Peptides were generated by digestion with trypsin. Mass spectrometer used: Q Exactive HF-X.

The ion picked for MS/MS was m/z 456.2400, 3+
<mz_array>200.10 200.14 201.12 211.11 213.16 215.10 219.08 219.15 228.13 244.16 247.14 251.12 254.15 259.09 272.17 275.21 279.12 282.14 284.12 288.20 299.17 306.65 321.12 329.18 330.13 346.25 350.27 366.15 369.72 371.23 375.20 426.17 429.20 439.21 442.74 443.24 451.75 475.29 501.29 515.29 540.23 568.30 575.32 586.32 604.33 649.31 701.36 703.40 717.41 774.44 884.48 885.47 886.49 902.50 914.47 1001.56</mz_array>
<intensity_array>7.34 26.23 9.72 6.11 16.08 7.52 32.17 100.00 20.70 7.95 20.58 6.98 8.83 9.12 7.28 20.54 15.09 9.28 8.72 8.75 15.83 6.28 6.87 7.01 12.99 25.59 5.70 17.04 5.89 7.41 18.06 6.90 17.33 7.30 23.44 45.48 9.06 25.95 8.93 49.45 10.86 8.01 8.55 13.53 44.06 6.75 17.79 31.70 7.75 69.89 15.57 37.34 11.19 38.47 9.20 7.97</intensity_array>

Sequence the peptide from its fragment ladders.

Precursor at m/z 456.2400 and 3+, hence neutral mass 1365.698 Da.

y series | from C-terminus | start H2O + H+ (19.018):
y2 275.21: +256.19 = a gap consistent with K + K
y3 346.25: +71.04 = A
y4 475.29: +129.04 = E
y5 604.33: +129.04 = E
y6 703.40: +99.07 = V
y7 774.44: +71.04 = A
y8 902.50: +128.06 = Q
y9 1001.56: +99.06 = V
Delta mass, final y ion to intact peptide (MH+): 365.15 = an unread stretch

Reading from the N-terminal end, the b series starts at a proton (1.007):
b2 219.08: +218.07 = a gap that could be A + M(+15.99), or M + S
b3 366.15: +147.07 = F

Reading, N- to C-terminus: <gap 218.07>FVQAVEEA<gap 256.19> (unresolved stretches are given as masses).

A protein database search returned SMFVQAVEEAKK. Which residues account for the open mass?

SM accounts for the 218.07 gap (calc. 218.073).
KK accounts for the 256.19 gap (calc. 256.190).
Calculated mass 1365.696 Da; observed 1365.698 Da.

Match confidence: 99%
Ions assigned:
- 200.14: AK internal
- 219.08: b2+
- 275.21: y2+
- 279.12: MF internal
- 330.13: EEA internal
- 346.25: y3+
- 366.15: b3+
- 429.20: AVEE internal
- 442.74: y8-H2O++
- 443.24: y8-NH3++
- 451.75: y8++
- 475.29: y4+
- 501.29: y9++
- 586.32: y5-H2O+
- 604.33: y5+
- 703.40: y6+
- 774.44: y7+
- 884.48: y8-H2O+
- 885.47: y8-NH3+
- 902.50: y8+
- 1001.56: y9+